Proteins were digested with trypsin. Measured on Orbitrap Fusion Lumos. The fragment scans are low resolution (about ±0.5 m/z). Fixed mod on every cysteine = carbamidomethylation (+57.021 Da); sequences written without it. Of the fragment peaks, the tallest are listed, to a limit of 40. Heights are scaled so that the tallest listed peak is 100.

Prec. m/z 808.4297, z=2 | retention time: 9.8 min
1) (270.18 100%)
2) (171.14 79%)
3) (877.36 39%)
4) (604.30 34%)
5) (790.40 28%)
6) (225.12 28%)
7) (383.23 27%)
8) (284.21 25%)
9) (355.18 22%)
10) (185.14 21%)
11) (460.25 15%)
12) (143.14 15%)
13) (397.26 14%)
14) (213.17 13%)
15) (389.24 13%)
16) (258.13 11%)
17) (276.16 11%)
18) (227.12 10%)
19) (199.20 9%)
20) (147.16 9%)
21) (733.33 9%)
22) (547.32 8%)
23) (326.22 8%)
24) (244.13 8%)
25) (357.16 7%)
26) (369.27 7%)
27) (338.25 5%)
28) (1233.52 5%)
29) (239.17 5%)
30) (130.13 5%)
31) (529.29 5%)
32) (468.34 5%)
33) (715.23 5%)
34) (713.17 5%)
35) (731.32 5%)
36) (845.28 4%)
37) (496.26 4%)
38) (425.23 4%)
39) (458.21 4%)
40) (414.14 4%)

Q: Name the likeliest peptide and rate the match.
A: VAVILNESGEGSALEK
Assignment confidence: almost certain, 99%

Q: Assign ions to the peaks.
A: 130.13 is y1-17 | 143.14 is a2 | 147.16 is y1 | 171.14 is b2 | 258.13 is y2-18 | 270.18 is b3 | 276.16 is y2 | 355.18 is a4 | 383.23 is b4 | 389.24 is y3 | 460.25 is y4 | 468.34 is a5 | 496.26 is b5 | 529.29 is y5-18 | 547.32 is y5 | 604.30 is y6 | 733.33 is y7 | 790.40 is y8 | 877.36 is y9 | 1233.52 is y12

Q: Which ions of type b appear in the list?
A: b2, b3, b4 and b5.

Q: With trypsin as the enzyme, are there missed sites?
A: Missed sites: 0.

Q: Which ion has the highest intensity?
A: For m/z 270.18, the assignment is b3: the first 3 residues (VAV), charge 1+.

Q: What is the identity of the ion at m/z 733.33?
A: That's y7 at m/z 733.33, in other words the last 7 residues (EGSALEK), charge 1+.